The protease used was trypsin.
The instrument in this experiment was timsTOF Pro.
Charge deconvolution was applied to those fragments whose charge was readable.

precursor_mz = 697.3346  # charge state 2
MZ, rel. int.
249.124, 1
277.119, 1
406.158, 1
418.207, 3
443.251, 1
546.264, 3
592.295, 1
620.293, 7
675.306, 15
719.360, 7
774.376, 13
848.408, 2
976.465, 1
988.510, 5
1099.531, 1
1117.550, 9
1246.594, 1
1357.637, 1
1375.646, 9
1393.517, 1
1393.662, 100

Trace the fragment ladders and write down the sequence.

A neutral mass of 1392.655 Da follows from the precursor at m/z 697.3346 with charge 2+.

y series, C-terminal residue first, counted from water plus a proton (19.018):
y ion 418.207: +399.189 = a stretch of undetermined residues
y ion 546.264: +128.057 = Q
y ion 675.306: +129.042 = E
y ion 774.376: +99.070 = V
y ion 988.510: +214.134 = a gap that may be L/I + T (this step gives no order)
y ion 1117.550: +129.040 = E
y ion 1246.594: +129.044 = E
MH+ minus the last y ion: 147.07 = F

The b ladder begins at 1.007 (a proton) and is read from the N-terminus:
b2 277.119: +276.112 = a gap that may be E + F (this step gives no order)
b3 406.158: +129.039 = E
b ion 620.293: +214.135 = a gap that may be L/I + T (this step gives no order)
b ion 719.360: +99.067 = V
b ion 848.408: +129.048 = E
b ion 976.465: +128.057 = Q
The last b ion falls 399.19 short of MH+ minus water, which corresponds to a stretch of undetermined residues

From these steps alone: FEE<214.135>VEQ<399.189>.

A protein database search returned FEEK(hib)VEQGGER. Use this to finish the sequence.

214.135 Da is K(hib), whose residues add up to 214.132.
399.189 Da is GGER, whose residues add up to 399.187.
Total: 1392.652 Da calculated, 1392.655 Da from the precursor.

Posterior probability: 90%
Peak annotations:
y4+: 418.207
y5+: 546.264
y6+: 675.306
y7+: 774.376
y8+: 988.510
y9+: 1117.550
y10+: 1246.594
b2+: 277.119
b3+: 406.158
b4+: 620.293
b5+: 719.360
b6+: 848.408
b7+: 976.465
y9-H2O+: 1099.531
a2+: 249.124
a4+: 592.295
precursor+: 1393.662
EK(hib)V internal: 443.251